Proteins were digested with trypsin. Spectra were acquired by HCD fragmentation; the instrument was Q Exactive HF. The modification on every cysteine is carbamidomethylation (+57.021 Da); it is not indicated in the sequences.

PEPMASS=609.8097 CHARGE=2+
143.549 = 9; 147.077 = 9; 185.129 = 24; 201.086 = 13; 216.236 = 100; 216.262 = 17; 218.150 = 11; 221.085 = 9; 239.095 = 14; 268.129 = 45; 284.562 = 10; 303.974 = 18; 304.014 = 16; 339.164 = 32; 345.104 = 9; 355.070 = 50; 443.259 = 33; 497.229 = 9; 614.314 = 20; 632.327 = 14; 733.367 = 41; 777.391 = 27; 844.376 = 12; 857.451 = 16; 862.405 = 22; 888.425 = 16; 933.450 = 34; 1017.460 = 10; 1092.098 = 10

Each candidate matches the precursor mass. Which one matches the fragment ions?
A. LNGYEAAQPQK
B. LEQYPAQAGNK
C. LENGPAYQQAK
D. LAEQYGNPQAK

Answer: D

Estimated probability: 0.99
Assigned peaks:
- b2, 185.129
- y2, 218.150
- y4, 443.259
- y7, 777.391
- y8-NH3, 888.425
- y9-NH3, 1017.460